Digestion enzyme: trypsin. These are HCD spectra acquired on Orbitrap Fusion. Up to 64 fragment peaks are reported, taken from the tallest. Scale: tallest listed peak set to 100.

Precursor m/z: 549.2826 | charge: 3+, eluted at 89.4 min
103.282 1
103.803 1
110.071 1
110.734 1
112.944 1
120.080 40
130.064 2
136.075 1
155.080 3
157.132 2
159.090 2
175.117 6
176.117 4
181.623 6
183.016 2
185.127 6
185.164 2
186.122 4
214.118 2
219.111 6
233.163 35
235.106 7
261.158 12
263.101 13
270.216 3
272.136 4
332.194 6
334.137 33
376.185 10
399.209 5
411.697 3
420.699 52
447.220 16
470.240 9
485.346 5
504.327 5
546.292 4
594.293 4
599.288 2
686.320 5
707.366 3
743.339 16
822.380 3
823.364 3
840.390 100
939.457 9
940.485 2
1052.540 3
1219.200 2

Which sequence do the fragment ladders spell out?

The uncharged mass of the precursor at m/z 549.2826 (3+) is 1644.826 Da.

Series: y; read from: C-terminus; start: water plus a proton (19.018):
y1 175.117: +156.099 = R
y3 399.209: +224.092 = maybe H + S; order not shown
y4 470.240: +71.031 = A
y5 599.288: +129.048 = E
y6 686.320: +87.032 = S
y7 743.339: +57.019 = G
y8 840.390: +97.051 = P
y9 939.457: +99.067 = V
y10 1052.540: +113.083 = L/I
Taking the last y ion from MH+ leaves 593.29 = an open gap

Beginning at a proton (1.007), read the b ions from the N-terminus:
b2 261.158: +260.151 = maybe F + L/I; order not shown
b3 376.185: +115.027 = D
b5 594.293: +218.108 = maybe A + F; order not shown
b6 707.366: +113.073 = L/I

Partial sequence: <gap 260.151>D<gap 218.108>LVPGSEA<gap 224.092>R. L is written for L/I.

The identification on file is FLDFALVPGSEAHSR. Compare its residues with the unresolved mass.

- FL: calculated 260.152, observed 260.151
- FA: calculated 218.106, observed 218.108
- HS: calculated 224.091, observed 224.092
Total: 1644.826 Da calculated, 1644.826 Da from the precursor.

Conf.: 99%
Interpreted peaks:
ion	m/z
Imm-H	110.071
Imm-F	120.080
int PG	155.080
int AL-CO	157.132
y1	175.117
int AL	185.127
int FA	219.111
a2	233.163
int DF-CO	235.106
b2	261.158
int DF	263.101
int FAL	332.194
int DFA	334.137
b3	376.185
y3	399.209
y8-H2O 2+	411.697
y8 2+	420.699
int LDFA	447.220
y4	470.240
b5	594.293
y5	599.288
y6	686.320
b6	707.366
y7	743.339
y8-H2O	822.380
y8-NH3	823.364
y8	840.390
y9	939.457
y10	1052.540